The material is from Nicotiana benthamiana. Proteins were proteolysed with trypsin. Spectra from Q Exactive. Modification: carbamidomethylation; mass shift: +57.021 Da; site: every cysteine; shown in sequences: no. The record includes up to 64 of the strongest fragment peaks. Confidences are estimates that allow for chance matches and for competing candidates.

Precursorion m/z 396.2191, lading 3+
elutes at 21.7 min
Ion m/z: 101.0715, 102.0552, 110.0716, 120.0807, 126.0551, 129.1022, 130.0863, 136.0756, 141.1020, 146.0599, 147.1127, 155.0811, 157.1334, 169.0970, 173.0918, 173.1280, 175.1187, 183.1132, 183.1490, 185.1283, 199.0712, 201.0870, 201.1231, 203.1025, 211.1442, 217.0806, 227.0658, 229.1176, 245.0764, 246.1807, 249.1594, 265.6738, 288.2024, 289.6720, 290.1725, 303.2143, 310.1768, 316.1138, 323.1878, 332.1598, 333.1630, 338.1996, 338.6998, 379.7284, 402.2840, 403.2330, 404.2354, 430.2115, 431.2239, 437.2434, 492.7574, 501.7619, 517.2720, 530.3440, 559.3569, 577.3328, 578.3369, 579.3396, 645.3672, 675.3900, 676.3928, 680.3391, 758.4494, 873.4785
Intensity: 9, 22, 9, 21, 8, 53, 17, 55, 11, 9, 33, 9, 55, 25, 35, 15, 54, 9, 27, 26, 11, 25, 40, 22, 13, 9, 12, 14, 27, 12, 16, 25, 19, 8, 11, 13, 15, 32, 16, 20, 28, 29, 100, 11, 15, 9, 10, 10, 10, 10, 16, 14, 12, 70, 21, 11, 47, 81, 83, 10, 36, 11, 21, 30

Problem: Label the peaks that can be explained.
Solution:
- 102.0552: immonium E
- 157.1334: a2
- 175.1187: y1
- 185.1283: b2
- 265.6738: y5++
- 303.2143: y2
- 316.1138: internal AED
- 323.1878: y6++
- 379.7284: y7++
- 402.2840: y3
- 437.2434: y8++
- 492.7574: y9-H2O++
- 501.7619: y9++
- 530.3440: y5
- 645.3672: y6
- 758.4494: y7
- 873.4785: y8

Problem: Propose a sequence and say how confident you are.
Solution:
1. LAEDIDGAVKR	near certain

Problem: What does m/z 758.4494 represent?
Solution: m/z 758.4494 is identified as y7, representing the last 7 residues (IDGAVKR), charge 1+.